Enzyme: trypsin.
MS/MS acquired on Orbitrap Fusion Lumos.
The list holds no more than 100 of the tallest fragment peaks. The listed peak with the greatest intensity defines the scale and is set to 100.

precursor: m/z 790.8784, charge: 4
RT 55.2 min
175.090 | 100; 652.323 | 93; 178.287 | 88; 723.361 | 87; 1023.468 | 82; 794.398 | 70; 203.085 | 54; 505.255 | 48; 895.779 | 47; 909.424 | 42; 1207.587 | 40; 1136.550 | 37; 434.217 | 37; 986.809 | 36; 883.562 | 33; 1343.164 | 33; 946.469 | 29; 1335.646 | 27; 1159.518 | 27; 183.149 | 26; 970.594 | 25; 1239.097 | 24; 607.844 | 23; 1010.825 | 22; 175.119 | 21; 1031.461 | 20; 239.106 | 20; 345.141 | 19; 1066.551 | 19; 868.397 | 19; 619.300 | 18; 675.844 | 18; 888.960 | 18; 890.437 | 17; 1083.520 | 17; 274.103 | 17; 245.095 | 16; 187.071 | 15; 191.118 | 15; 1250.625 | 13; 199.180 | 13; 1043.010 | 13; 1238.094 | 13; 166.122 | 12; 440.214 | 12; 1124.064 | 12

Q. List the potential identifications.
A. MASGEPLNDDDRKPWLQALNDAAFAMQR
ID confidence: 99%
Could also be: n/a

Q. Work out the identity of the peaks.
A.
y1: 175.12
y3: 434.22
y4: 505.26
y5: 652.32
y6: 723.36
y7: 794.40
y8: 909.42
y9: 1023.47
y10: 1136.55
y11: 1207.59
y12: 1335.65
y21²⁺: 1238.09
y23²⁺: 1343.16
y23³⁺: 895.78
y26³⁺: 986.81
b2: 203.09
a2: 175.09
int(GE): 187.07
int(SGE): 274.10
int(ASGE): 345.14
int(PLND): 440.21